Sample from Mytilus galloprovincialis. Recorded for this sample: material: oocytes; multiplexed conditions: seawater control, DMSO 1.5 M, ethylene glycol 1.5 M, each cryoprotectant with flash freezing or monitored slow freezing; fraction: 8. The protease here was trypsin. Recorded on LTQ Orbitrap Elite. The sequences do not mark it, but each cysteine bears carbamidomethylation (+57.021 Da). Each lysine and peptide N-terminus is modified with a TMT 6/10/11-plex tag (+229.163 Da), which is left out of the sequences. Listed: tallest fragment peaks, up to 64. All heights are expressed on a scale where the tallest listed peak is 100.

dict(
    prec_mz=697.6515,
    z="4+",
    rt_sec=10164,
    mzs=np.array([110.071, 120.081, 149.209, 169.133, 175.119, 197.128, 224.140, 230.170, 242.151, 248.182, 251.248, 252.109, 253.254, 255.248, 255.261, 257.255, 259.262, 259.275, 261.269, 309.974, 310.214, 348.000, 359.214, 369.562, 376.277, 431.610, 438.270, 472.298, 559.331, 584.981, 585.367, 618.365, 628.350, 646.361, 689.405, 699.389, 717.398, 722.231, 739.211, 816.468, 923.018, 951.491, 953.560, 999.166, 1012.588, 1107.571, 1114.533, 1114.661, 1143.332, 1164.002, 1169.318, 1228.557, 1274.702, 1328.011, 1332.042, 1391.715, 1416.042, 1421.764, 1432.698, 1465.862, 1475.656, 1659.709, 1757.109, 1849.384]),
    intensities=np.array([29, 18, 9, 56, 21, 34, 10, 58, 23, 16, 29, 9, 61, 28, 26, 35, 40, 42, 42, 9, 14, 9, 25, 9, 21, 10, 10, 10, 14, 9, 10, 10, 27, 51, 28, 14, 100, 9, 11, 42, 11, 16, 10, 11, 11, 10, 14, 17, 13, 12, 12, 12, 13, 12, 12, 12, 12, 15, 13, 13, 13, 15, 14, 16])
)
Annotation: 120.081 = immonium F, 175.119 = y1, 230.170 = cleaved tag, 310.214 = int. PVL, 359.214 = b1, 438.270 = int. PVLQ, 472.298 = b2, 559.331 = b3, 618.365 = a4, 628.350 = b4-H2O, 646.361 = b4, 689.405 = a5, 699.389 = b5-H2O, 717.398 = b5, 816.468 = b6, 1012.588 = b8, 1274.702 = y9, 1421.764 = y10
Leading candidate: ELSSAVPVLQLFCSSPKPTLR 99%
PTMs: only the fixed ones | Precursor error: -0.0 ppm | Explained intensity: 36% | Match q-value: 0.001 | Protein's organism: Mytilus galloprovincialis | Precursor neutral mass: 2786.577 Da | Residues whose order the peaks leave open: P7-V8, L9-L11, C13-L20